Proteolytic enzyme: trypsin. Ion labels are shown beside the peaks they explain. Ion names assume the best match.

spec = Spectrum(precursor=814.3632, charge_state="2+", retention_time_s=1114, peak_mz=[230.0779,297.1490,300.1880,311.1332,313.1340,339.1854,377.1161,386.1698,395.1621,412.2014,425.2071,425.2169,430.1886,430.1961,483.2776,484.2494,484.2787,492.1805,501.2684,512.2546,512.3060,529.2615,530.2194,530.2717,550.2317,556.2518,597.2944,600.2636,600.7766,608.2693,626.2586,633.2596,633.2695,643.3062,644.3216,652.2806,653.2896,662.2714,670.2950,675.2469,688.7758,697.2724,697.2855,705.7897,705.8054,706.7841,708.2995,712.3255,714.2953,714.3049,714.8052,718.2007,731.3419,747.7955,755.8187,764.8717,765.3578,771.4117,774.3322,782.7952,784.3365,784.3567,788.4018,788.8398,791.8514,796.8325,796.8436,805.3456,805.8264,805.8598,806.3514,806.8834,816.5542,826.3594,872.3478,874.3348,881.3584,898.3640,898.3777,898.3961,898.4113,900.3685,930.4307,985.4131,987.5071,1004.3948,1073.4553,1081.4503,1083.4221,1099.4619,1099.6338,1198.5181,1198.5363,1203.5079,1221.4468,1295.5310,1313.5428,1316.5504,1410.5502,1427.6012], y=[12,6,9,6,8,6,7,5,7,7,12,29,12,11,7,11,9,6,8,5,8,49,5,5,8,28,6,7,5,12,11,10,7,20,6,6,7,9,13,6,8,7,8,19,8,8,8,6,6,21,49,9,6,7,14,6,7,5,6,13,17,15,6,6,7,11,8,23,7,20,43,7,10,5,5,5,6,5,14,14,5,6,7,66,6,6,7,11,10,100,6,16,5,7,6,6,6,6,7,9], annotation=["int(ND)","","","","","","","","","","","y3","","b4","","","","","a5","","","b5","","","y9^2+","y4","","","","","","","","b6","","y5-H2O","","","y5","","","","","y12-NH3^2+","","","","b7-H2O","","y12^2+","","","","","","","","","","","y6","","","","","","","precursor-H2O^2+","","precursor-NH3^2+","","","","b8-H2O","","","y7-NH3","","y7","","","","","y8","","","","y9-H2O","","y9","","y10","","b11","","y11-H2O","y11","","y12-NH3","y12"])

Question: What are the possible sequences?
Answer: TVNDVNSNNNMSYR [confident, 99%]

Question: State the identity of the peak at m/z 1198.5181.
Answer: The peak at m/z 1198.5181 is the ion y10, which here means the last 10 residues (VNSNNNMSYR), charge 1+.

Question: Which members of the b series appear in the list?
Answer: b4, b5, b6 and b11.

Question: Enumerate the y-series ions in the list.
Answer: y3, y4, y5, y6, y7, y8, y9, y10, y11 and y12.